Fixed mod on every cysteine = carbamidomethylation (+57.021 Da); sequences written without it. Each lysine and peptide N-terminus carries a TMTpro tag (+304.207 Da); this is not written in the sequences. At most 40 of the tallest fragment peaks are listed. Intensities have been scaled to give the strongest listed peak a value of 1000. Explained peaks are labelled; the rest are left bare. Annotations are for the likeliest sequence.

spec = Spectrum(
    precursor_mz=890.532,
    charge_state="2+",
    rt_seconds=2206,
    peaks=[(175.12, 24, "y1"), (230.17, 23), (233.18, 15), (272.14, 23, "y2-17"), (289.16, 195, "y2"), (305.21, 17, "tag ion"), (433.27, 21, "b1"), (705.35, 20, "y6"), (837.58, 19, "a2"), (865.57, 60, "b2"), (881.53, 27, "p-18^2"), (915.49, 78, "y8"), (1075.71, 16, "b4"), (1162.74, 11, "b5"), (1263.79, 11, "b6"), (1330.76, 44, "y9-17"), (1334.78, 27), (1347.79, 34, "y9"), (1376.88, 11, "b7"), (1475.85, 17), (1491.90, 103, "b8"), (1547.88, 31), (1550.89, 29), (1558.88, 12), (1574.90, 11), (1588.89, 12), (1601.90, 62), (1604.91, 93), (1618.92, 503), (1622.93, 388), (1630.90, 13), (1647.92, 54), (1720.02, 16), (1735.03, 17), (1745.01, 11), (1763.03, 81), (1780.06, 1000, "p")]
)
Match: QKPISTLDNR
Estimated confidence: 99%
PTMs: only the fixed ones; Theoretical neutral mass: 1779.0500 Da; Intensity explained: 55%; Bond coverage: 8 of 9; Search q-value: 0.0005; Neutral mass: 1779.049 Da; Residues the ladder does not order: P3-I4

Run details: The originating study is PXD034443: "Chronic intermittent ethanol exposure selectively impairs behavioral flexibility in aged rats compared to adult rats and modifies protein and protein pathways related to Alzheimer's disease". This sample is of Rattus norvegicus origin. Recorded for this sample: material: hippocampus; time: aged (70 weeks old at start); tmt mix: ethanol gavage and water gavage rats; fraction: 10. Protease: trypsin. What were the spectra measured on? Q Exactive HF.